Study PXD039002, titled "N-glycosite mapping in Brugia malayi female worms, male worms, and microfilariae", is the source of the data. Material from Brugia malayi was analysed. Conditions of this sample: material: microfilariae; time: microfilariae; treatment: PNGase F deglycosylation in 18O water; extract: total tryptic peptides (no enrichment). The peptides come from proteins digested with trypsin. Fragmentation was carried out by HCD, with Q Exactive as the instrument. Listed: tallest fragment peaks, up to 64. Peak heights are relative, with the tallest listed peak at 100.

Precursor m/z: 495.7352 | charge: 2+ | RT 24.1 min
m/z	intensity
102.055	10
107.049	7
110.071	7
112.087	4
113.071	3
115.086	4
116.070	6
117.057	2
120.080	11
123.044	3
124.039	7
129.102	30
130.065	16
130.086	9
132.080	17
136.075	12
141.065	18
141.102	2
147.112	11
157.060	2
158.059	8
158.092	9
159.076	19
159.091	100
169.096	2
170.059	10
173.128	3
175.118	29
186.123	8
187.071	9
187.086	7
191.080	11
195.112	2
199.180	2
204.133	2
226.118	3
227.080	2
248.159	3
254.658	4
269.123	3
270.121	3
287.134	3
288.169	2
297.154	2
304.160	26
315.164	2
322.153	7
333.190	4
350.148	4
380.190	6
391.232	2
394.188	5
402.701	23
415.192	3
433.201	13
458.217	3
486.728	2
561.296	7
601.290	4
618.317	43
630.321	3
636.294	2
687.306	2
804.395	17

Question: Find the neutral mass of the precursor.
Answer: Subtract 1.00728 from the m/z and multiply the result by 2: 989.456 Da.

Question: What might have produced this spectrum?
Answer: {"GEWGKEER": "99%"}

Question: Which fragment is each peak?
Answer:
ion	m/z
E immonium	102.06
R-NH3 immonium	112.09
y1-NH3	158.09
a2	159.08
W immonium	159.09
y1	175.12
GK internal	186.12
b2	187.07
y2-NH3	287.13
GKE-H2O internal	297.15
y2	304.16
GKE internal	315.16
y6-NH3++	394.19
y6++	402.70
y3-H2O	415.19
y3	433.20
y7-H2O++	458.22
precursor-H2O++	486.73
y4	561.30
y5-NH3	601.29
y5	618.32
b6	687.31
y6	804.40